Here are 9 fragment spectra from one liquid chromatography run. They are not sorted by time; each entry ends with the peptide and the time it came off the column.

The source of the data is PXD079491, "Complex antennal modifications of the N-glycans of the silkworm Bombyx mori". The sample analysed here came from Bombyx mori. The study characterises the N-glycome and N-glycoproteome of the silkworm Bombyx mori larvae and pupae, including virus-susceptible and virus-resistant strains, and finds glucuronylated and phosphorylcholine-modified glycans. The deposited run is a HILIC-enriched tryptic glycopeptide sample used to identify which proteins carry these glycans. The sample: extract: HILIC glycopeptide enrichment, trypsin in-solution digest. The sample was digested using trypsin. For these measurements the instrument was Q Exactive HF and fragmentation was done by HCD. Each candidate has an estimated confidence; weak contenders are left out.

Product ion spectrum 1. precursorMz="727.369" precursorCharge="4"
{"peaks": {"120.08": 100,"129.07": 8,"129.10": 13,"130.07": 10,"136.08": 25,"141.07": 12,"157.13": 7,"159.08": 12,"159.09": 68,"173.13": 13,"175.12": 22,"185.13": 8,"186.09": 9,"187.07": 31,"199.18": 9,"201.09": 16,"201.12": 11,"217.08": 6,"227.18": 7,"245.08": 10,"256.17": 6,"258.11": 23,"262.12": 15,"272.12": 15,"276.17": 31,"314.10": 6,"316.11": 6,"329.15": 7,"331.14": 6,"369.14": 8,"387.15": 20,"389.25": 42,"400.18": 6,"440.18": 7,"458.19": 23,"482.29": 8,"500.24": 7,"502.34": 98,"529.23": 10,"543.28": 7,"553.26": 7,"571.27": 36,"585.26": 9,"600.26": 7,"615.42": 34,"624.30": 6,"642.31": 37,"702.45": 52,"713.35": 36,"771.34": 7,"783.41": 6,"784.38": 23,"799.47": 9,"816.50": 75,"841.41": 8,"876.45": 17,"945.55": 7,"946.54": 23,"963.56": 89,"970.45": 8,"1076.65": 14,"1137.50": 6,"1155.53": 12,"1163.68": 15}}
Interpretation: ADAEALAAAGEGQWGTDESIFNSILITR (confident, 99%)
Fragment assignments: 120.08 -> imm F; 129.07 -> int AG; 157.13 -> int AL-28; 159.08 -> a2; 159.09 -> imm W; 173.13 -> int SI-28; 175.12 -> y1; 185.13 -> int AL; 186.09 -> int GQ; 187.07 -> b2; 199.18 -> int IL-28; 201.09 -> int AE; 201.12 -> int SI; 217.08 -> int TD; 227.18 -> int IL; 245.08 -> int DE; 256.17 -> int ALA; 258.11 -> b3; 262.12 -> int FN; 272.12 -> int AEA; 276.17 -> y2; 316.11 -> int DAE; 329.15 -> int AAGE; 369.14 -> b4-18; 387.15 -> b4; 389.25 -> y3; 440.18 -> b5-18; 458.19 -> b5; 482.29 -> y8^2; 502.34 -> y4; 543.28 -> a6; 553.26 -> b6-18; 571.27 -> b6; 615.42 -> y5; 624.30 -> b7-18; 642.31 -> b7; 702.45 -> y6; 713.35 -> b8; 783.41 -> y14^2; 784.38 -> b9; 799.47 -> y7-17; 816.50 -> y7; 841.41 -> b10; 876.45 -> y15^2; 945.55 -> y8-18; 946.54 -> y8-17; 963.56 -> y8; 970.45 -> b11; 1076.65 -> y9; 1155.53 -> b13; 1163.68 -> y10
RT (min): 207.5

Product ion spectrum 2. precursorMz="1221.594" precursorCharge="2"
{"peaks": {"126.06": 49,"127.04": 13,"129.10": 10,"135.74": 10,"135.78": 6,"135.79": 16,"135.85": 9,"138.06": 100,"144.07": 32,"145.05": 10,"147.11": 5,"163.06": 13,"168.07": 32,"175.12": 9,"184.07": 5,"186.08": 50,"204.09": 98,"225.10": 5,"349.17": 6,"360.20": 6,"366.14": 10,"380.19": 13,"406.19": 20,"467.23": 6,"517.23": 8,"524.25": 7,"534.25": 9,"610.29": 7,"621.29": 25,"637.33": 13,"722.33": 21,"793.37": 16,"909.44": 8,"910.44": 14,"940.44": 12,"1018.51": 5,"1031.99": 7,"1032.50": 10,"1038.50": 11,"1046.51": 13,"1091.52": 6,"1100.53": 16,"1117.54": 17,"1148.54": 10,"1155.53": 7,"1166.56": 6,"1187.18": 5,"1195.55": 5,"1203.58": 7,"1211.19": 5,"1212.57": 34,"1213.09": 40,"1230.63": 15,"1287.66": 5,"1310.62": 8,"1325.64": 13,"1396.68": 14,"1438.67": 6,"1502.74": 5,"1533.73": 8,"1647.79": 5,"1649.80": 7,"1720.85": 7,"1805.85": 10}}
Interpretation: LEHSGLGTNHALGSQFATSQGSDK (confident, 99%)
Fragment assignments: 129.10 -> y1-18; 147.11 -> y1; 225.10 -> int HS; 349.17 -> y3; 380.19 -> b3; 406.19 -> y4; 467.23 -> b4; 517.23 -> y5-17; 524.25 -> b5; 534.25 -> y5; 621.29 -> y6; 637.33 -> b6; 722.33 -> y7; 793.37 -> y8; 909.44 -> b9; 940.44 -> y9; 1018.51 -> a10; 1031.99 -> y21^2; 1032.50 -> y21^2 iso1; 1038.50 -> b21-18^2; 1046.51 -> b10; 1091.52 -> y22-18^2; 1100.53 -> y22^2; 1117.54 -> b11; 1148.54 -> b23^2; 1155.53 -> y11; 1213.09 -> parent-17^2; 1230.63 -> b12; 1325.64 -> y13; 1396.68 -> y14; 1502.74 -> b15; 1533.73 -> y15; 1647.79 -> y16; 1649.80 -> b16; 1720.85 -> b17; 1805.85 -> y18
RT (min): 77.5

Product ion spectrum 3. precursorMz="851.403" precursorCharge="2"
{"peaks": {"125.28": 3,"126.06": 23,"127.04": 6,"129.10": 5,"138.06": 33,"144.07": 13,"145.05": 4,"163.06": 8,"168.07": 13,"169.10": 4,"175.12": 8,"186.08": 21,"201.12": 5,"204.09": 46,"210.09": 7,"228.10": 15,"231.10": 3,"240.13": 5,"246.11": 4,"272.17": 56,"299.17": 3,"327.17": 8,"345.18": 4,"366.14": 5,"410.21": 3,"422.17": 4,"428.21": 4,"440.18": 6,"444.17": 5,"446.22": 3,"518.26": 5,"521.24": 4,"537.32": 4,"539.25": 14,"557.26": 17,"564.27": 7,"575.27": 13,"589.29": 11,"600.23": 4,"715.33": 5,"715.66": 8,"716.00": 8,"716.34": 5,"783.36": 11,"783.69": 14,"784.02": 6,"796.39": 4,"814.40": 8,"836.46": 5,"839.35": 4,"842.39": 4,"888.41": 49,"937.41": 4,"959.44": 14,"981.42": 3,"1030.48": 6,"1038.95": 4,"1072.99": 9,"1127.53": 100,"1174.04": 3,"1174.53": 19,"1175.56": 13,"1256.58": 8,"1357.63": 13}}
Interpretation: GSTVTEPAAPSDAGGDAAK (confident, 99%)
Fragment assignments: 129.10 -> y1-18; 169.10 -> int PA; 201.12 -> y2-17; 228.10 -> b3-18; 231.10 -> int TE; 240.13 -> int PAA; 246.11 -> b3; 327.17 -> b4-18; 345.18 -> b4; 428.21 -> b5-18; 446.22 -> b5; 518.26 -> y6; 539.25 -> int PAAPSD; 557.26 -> b6-18; 564.27 -> y13^2; 575.27 -> b6; 589.29 -> y7; 796.39 -> b9-18; 814.40 -> b9; 842.39 -> parent-18^2; 888.41 -> y10; 959.44 -> y11; 1030.48 -> y12; 1127.53 -> y13; 1256.58 -> y14; 1357.63 -> y15
RT (min): 48.8

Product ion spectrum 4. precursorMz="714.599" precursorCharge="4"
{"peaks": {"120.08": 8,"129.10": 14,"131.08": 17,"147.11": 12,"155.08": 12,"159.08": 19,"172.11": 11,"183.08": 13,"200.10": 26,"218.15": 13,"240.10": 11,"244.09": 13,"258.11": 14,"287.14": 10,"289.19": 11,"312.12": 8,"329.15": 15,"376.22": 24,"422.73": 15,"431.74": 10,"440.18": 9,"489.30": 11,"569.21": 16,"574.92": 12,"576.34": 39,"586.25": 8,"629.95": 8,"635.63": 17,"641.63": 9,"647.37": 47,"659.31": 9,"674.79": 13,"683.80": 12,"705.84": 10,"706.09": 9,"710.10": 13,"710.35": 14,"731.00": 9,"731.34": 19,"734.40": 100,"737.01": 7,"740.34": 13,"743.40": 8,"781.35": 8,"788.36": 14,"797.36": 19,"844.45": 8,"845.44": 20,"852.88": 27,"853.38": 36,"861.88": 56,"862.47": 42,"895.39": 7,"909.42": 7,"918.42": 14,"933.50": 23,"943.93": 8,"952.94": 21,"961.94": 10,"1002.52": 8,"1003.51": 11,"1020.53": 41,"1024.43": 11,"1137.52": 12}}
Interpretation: QAEQELSDAHEQLNELSAQSASLSAAK (confident, 99%)
Fragment assignments: 129.10 -> y1-18; 131.08 -> int SA-28; 147.11 -> y1; 159.08 -> int SA; 172.11 -> a2; 183.08 -> b2-17; 200.10 -> b2; 218.15 -> y2; 240.10 -> int EQ-18; 244.09 -> int NE; 258.11 -> int EQ; 287.14 -> int SAQ; 289.19 -> y3; 312.12 -> b3-17; 329.15 -> b3; 376.22 -> y4; 422.73 -> y9-18^2; 431.74 -> y9^2; 440.18 -> b4-17; 489.30 -> y5; 576.34 -> y6; 586.25 -> b5; 647.37 -> y7; 674.79 -> b12-18^2; 683.80 -> b12^2; 710.10 -> parent-18^4; 710.35 -> parent-17^4; 731.34 -> b13-18^2; 734.40 -> y8; 740.34 -> b13^2; 788.36 -> b14-18^2; 797.36 -> b14^2; 844.45 -> y9-18; 845.44 -> y9-17; 852.88 -> b15-18^2; 853.38 -> b15-17^2; 861.88 -> b15^2; 862.47 -> y9; 909.42 -> b16-18^2; 918.42 -> b16^2; 933.50 -> y10; 952.94 -> b17-18^2; 961.94 -> b17^2; 1002.52 -> y11-18; 1003.51 -> y11-17; 1020.53 -> y11
RT (min): 126.0

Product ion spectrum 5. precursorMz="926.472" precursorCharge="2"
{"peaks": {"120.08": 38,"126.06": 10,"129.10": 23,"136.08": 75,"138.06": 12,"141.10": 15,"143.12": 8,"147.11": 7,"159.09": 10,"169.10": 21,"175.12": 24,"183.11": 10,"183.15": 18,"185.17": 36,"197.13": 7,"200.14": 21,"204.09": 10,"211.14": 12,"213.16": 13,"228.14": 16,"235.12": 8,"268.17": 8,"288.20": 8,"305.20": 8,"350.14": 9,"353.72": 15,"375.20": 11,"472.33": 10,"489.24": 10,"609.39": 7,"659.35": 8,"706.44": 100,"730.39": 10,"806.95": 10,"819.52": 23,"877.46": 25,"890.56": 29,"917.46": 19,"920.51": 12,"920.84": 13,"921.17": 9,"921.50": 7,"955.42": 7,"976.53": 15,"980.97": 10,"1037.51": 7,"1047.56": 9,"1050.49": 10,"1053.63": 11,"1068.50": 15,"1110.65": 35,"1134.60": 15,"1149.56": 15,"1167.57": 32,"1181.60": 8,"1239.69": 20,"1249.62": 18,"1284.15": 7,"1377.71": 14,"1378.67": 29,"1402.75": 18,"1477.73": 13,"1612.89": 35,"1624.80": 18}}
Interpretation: QVFVEDSAVFAAVAENR (confident, 98%)
Fragment assignments: 120.08 -> imm F; 175.12 -> y1; 200.14 -> a2; 228.14 -> b2; 375.20 -> b3; 489.24 -> y4; 659.35 -> y6; 730.39 -> y7; 877.46 -> y8; 917.46 -> parent-18^2; 976.53 -> y9; 1047.56 -> y10; 1134.60 -> y11; 1249.62 -> y12; 1378.67 -> y13; 1477.73 -> y14; 1624.80 -> y15
RT (min): 156.4

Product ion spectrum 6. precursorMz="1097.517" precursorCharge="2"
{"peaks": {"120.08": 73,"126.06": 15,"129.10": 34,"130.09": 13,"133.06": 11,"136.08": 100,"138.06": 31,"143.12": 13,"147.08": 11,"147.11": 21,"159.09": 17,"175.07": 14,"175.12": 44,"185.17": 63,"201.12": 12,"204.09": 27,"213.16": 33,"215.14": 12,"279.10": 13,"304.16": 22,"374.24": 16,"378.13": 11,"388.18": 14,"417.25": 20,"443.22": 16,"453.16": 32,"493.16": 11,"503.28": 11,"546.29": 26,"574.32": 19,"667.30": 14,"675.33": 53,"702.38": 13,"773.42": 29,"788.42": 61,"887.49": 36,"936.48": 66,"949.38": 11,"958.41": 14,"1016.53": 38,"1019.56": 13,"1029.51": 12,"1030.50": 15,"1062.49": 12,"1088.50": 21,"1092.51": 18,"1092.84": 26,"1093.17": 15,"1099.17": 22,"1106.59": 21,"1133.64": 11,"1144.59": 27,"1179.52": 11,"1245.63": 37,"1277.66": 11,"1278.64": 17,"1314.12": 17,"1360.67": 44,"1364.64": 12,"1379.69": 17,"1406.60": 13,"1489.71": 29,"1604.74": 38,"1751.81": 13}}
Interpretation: IVDDFDEDTQEVIEEIER (confident, 99%)
Fragment assignments: 120.08 -> imm F; 175.12 -> y1; 185.17 -> a2; 213.16 -> b2; 304.16 -> y2; 378.13 -> int DDF; 417.25 -> y3; 443.22 -> b4; 493.16 -> int DDFD; 546.29 -> y4; 675.33 -> y5; 788.42 -> y6; 887.49 -> y7; 949.38 -> b8; 1016.53 -> y8; 1088.50 -> parent-18^2; 1144.59 -> y9; 1245.63 -> y10; 1360.67 -> y11; 1406.60 -> b12; 1489.71 -> y12; 1604.74 -> y13; 1751.81 -> y14
RT (min): 186.0

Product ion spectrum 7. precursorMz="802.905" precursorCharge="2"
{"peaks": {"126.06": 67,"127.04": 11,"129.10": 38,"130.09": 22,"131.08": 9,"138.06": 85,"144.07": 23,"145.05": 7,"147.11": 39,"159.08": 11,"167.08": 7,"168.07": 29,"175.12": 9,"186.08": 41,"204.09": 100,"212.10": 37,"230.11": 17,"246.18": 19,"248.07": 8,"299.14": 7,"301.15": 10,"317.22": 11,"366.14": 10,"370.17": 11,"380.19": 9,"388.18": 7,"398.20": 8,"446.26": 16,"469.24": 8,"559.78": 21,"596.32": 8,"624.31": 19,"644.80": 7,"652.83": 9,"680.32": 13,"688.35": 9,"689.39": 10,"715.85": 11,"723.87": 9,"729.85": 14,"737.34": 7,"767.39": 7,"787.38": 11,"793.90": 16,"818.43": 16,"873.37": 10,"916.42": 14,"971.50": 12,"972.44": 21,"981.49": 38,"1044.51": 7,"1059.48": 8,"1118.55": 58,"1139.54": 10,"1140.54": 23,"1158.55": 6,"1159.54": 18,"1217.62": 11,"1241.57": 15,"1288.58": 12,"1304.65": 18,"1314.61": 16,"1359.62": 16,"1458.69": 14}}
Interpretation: ASAASVHYEKDEAVK (confident, 99%)
Fragment assignments: 129.10 -> y1-18; 130.09 -> y1-17; 131.08 -> a2; 147.11 -> y1; 159.08 -> b2; 212.10 -> b3-18; 230.11 -> b3; 246.18 -> y2; 301.15 -> b4; 317.22 -> y3; 370.17 -> b5-18; 388.18 -> b5; 446.26 -> y4; 469.24 -> b6-18; 559.78 -> y9^2; 596.32 -> a7; 624.31 -> b7; 644.80 -> b12^2; 652.83 -> y11^2; 680.32 -> b13^2; 688.35 -> y12^2; 689.39 -> y6; 723.87 -> y13^2; 729.85 -> b14^2; 767.39 -> y14^2; 787.38 -> b8; 793.90 -> parent-18^2; 818.43 -> y7; 916.42 -> b9; 981.49 -> y8; 1044.51 -> b10; 1118.55 -> y9; 1159.54 -> b11; 1217.62 -> y10; 1288.58 -> b12; 1304.65 -> y11; 1359.62 -> b13; 1458.69 -> b14
RT (min): 36.1

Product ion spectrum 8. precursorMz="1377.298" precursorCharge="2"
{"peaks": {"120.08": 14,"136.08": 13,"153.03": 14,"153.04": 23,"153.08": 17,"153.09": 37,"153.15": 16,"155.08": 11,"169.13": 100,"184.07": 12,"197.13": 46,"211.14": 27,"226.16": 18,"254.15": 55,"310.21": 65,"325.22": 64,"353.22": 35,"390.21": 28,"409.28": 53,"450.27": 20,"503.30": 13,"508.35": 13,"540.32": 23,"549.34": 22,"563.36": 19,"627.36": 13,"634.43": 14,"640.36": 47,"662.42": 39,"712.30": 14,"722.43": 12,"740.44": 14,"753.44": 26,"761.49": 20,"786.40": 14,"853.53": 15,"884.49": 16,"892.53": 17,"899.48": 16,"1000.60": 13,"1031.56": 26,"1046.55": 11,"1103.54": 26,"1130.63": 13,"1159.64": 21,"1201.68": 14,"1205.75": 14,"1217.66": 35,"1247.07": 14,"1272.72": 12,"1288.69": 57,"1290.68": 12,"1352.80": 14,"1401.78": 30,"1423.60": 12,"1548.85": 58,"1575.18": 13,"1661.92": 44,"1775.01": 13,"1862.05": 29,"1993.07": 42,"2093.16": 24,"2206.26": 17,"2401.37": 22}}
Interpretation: VGPVPVLVMSLLFIASVFMLHIWGK (confident, 99%)
Fragment assignments: 120.08 -> imm F; 155.08 -> int GP; 169.13 -> int PV-28; 197.13 -> int PV; 226.16 -> a3; 254.15 -> b3; 310.21 -> int PVL; 325.22 -> a4; 353.22 -> b4; 390.21 -> y3; 409.28 -> int VPVL; 450.27 -> b5; 503.30 -> y4; 540.32 -> int PVLVM; 549.34 -> b6; 627.36 -> int PVLVMS; 634.43 -> a7; 640.36 -> y5; 662.42 -> b7; 753.44 -> y6; 761.49 -> b8; 884.49 -> y7; 892.53 -> b9; 1031.56 -> y8; 1130.63 -> y9; 1205.75 -> b12; 1217.66 -> y10; 1288.69 -> y11; 1352.80 -> b13; 1401.78 -> y12; 1548.85 -> y13; 1661.92 -> y14; 1775.01 -> y15; 1862.05 -> y16; 1993.07 -> y17; 2401.37 -> y21
RT (min): 224.3

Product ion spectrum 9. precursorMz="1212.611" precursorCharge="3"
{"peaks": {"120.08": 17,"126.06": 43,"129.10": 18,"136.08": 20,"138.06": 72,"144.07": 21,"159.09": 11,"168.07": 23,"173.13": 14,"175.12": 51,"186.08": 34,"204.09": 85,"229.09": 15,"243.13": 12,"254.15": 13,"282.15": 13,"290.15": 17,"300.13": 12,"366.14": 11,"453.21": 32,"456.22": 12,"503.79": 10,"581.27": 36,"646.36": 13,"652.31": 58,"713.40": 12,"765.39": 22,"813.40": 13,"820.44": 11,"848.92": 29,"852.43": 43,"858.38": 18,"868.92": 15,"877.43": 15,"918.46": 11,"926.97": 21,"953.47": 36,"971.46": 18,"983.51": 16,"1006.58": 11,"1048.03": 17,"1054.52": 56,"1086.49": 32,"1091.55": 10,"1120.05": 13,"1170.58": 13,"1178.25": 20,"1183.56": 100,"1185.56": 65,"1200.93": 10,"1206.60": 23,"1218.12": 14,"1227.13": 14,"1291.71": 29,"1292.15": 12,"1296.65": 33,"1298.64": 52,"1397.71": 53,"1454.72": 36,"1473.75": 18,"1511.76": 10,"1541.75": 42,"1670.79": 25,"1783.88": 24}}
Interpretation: TVDNYHQLDVLVNNAGVLESGTIETTSLAQYDR (confident, 99%)
Fragment assignments: 136.08 -> imm Y; 173.13 -> a2; 175.12 -> y1; 229.09 -> int NN; 243.13 -> int LE; 290.15 -> y2; 300.13 -> int NNA; 453.21 -> y3; 581.27 -> y4; 652.31 -> y5; 765.39 -> y6; 813.40 -> b14^2; 848.92 -> b15^2; 852.43 -> y7; 858.38 -> b7; 868.92 -> b16-17^2; 877.43 -> b16^2; 918.46 -> b17-17^2; 926.97 -> b17^2; 953.47 -> y8; 971.46 -> b8; 983.51 -> b18^2; 1048.03 -> b19^2; 1054.52 -> y9; 1086.49 -> b9; 1091.55 -> b20^2; 1120.05 -> b21^2; 1170.58 -> b22^2; 1183.56 -> y10; 1185.56 -> b10; 1206.60 -> parent-18^3; 1218.12 -> b23-18^2; 1227.13 -> b23^2; 1296.65 -> y11; 1298.64 -> b11; 1397.71 -> b12; 1454.72 -> y13; 1511.76 -> b13; 1541.75 -> y14; 1670.79 -> y15; 1783.88 -> y16
RT (min): 176.8